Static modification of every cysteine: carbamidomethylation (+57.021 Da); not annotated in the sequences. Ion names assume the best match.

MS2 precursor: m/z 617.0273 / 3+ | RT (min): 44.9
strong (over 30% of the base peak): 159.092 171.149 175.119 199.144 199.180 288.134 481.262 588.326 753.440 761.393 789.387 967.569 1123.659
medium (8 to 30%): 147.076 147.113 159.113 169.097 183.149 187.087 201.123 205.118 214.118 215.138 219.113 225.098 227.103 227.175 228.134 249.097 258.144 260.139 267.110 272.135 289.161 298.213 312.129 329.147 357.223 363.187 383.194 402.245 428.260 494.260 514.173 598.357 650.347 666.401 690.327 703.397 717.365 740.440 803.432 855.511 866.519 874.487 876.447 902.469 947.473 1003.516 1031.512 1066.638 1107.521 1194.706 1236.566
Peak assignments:
m/z 171.149: a2+
m/z 175.119: y1+
m/z 199.144: b2+
m/z 214.118: int VGG
m/z 228.134: int AGV
m/z 258.144: int GVT
m/z 298.213: b3+
m/z 666.401: y5+
m/z 753.440: y6+
m/z 866.519: y7+
m/z 967.569: y8+
m/z 1066.638: y9+
m/z 1123.659: y10+
m/z 1194.706: y11+
Peptide call: VVVVGGGSAGVTISHQLLR (0.99)
PTMs: none | Mass error: +1.0 ppm | From protein: Sulfide:quinone oxidoreductase, mitochondrial (MMYC01_203765, A0A175W8U5) | Protein positions: 48-66 | Species: Madurella mycetomatis | Observed mass: 1848.060 Da

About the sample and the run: The specimen is from Madurella mycetomatis. The sample: strain: MM55; material: mycelia; treatment: iron limitation; time: 7 days; medium: iron-deplete yeast nitrogen base with glucose and glutamine, pH 6.5; extract: SDS lysate, FASP tryptic digest. The enzyme used for digestion was trypsin. Mass spectrometer Q Exactive, fragmentation HCD.